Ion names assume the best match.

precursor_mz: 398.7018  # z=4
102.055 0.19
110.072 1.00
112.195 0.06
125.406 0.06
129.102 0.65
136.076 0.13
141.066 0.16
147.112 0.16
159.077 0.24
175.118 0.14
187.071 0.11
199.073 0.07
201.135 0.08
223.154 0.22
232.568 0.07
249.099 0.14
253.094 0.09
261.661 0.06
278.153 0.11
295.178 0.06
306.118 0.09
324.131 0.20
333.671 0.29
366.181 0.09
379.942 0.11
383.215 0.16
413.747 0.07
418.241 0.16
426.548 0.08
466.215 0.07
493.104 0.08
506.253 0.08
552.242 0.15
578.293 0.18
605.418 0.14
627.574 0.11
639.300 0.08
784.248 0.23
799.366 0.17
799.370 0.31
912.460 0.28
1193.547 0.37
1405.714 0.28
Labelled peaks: 147.112 -> y1, 418.241 -> y3, 278.153 -> y4 2+, 799.370 -> y6, 912.460 -> y7, 578.293 -> y9 2+, 1405.714 -> y11, 187.071 -> b2, 324.131 -> b3, 552.242 -> b5, 129.102 -> y1-H2O, 333.671 -> y5-H2O 2+, 306.118 -> b3-H2O, 159.077 -> a2, 253.094 -> HD internal, 366.181 -> HID internal, 102.055 -> immonium E, 110.072 -> immonium H
Call: GEHIDKLDEHDRK (99%)
Share of listed intensity explained: 60% | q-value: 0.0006 | Observed mass: 1590.778 Da

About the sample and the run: Proteolysis: trypsin.